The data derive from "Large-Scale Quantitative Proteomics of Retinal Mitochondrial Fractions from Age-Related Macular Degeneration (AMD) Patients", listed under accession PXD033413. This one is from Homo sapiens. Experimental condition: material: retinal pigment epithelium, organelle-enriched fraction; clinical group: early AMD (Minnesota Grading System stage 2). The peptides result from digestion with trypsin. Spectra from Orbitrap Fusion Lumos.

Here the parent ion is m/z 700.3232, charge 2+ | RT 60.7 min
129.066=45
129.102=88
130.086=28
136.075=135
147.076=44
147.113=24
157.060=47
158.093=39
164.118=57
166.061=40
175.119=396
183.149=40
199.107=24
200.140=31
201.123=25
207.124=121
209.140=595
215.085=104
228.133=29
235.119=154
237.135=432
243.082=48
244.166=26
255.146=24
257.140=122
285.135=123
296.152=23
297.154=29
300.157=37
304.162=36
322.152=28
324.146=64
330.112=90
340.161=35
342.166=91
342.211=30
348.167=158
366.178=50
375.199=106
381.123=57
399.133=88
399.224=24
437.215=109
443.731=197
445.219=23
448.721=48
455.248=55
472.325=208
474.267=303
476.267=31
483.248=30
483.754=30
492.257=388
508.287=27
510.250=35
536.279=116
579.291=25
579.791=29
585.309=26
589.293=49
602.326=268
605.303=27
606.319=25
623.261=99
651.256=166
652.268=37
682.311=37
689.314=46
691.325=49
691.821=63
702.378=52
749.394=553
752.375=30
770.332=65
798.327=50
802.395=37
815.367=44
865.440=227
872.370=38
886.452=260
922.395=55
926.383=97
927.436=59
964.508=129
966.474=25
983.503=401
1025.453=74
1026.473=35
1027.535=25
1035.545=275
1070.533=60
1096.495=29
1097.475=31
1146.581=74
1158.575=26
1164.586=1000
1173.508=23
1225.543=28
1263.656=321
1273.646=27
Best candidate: C[Pyro-carbamidomethyl]VSSPHFQVAER [leaning, 75%]; none of these [doubtful, 25%]
Neutral mass: 1398.632 Da
Peaks accounted for: y1-NH3 at 158.093, y1 at 175.119, a2 at 215.085, b2 at 243.082, internal VAE at 300.157, y2 at 304.162, internal SPH at 322.152, b3 at 330.112, y3 at 375.199, b4-H2O at 399.133, y7++ at 443.731, y4 at 474.267, y8-H2O++ at 483.248, y8-H2O++ iso1 at 483.754, y8++ at 492.257, internal PHFQ at 510.250, y10++ at 579.291, y10++ iso1 at 579.791, y5 at 602.326, a6 at 623.261, b6 at 651.256, prec-H2O++ at 691.325, prec-H2O++ iso1 at 691.821, y6 at 749.394, a7 at 770.332, b7 at 798.327, y7 at 886.452, b8 at 926.383, y8-NH3 at 966.474, y8 at 983.503, b9 at 1025.453, y9 at 1070.533, b10 at 1096.495